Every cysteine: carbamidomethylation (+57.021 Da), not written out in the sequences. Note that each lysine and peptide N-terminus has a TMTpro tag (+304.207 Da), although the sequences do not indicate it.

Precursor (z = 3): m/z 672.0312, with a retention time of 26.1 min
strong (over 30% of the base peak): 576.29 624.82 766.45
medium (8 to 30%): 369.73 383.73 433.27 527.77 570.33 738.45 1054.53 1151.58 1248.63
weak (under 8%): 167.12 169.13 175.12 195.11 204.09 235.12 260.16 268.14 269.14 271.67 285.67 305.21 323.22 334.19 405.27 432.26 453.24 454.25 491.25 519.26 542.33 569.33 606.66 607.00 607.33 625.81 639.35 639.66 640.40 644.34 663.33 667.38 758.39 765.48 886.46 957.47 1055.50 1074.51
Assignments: 175.12: y1, 644.34: y5, 758.39: y6, 957.47: y8, 1054.53: y9, 527.77: y9^2, 1151.58: y10, 576.29: y10^2, 1248.63: y11, 624.82: y11^2, 433.27: b1, 570.33: b2, 285.67: b2^2, 667.38: b3, 334.19: b3^2, 766.45: b4, 383.73: b4^2, 432.26: b5^2, 519.26: y9-NH3^2, 405.27: a1, 542.33: a2, 738.45: a4, 167.12: int PP-CO, 195.11: int PP, 235.12: int HP, 305.21: intact tag
Suggested sequence: QHPVPPPAQNQNQVR 99%
Elemental formula: C81[13C]7H141N27[15N]2O25
Theoretical neutral mass: 2013.0829 Da
Matched intensity: 83%
Bond coverage: 10 of 14
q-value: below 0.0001
Source protein: Zyxin (ZYX, Q15942)
Organism: Homo sapiens
Measured neutral mass: 2013.072 Da
Order taken from the database: A8-Q9, Q11-V14

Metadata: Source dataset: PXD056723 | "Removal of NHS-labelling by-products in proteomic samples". The study covers Homo sapiens and Bos taurus. Recorded for this sample: strain: Expi293; material: cell line tryptic peptides; treatment: Tris quench. The digestion used trypsin. Recorded with HCD fragmentation (instrument: Orbitrap Ascend).